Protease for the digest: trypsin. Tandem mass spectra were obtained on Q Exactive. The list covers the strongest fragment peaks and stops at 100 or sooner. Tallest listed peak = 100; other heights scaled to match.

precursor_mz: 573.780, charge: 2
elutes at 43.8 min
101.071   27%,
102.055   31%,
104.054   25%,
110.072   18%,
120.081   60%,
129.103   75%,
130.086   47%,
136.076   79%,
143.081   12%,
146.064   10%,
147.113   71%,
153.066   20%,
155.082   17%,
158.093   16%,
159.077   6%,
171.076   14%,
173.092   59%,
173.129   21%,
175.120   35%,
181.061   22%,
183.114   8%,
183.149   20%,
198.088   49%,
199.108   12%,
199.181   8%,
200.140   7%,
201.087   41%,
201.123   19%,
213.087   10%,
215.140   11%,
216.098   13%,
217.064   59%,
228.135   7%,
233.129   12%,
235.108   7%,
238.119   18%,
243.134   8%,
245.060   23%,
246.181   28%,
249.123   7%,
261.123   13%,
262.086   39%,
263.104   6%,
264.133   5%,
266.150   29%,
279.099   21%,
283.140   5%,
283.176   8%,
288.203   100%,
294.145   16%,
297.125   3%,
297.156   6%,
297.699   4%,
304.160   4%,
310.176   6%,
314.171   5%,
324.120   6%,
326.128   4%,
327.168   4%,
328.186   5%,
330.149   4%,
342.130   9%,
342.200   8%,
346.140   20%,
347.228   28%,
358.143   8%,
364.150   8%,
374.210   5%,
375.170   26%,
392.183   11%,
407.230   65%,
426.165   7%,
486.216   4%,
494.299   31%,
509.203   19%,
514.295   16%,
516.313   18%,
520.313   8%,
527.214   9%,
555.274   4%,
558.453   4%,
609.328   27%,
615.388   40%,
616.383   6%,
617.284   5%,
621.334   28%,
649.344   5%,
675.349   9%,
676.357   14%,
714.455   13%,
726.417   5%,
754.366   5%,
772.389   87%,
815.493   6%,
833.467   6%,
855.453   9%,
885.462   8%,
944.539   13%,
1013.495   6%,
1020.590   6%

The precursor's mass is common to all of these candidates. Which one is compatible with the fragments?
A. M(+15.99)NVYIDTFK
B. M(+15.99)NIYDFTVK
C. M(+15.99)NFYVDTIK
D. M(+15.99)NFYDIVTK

Answer B: M(+15.99)NIYDFTVK. Series b and y, matched ions: 3 for A, 9 for B, 3 for C and 4 for D.

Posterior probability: 99%
Ion assignments: 104.054 immonium M | 120.081 immonium F | 129.103 y1-H2O | 130.086 y1-NH3 | 136.076 immonium Y | 147.113 y1 | 198.088 b2-CH4SO | 245.060 b2-NH3 | 246.181 y2 | 262.086 b2 | 346.140 internal-DFT-H2O | 347.228 y3 | 358.143 b3-NH3 | 364.150 internal-DFT | 375.170 b3 | 392.183 internal-IYD | 426.165 internal-YDF | 494.299 y4 | 527.214 internal-YDFT | 609.328 y5 | 772.389 y6 | 885.462 y7
Apparently also in the isolation window: AEETVVLDLR (2+, m/z 572.82): 175.120 y1 | 201.087 b2 | 288.203 y2 | 516.313 y4 | 615.388 y5 | 714.455 y6 | 944.539 y8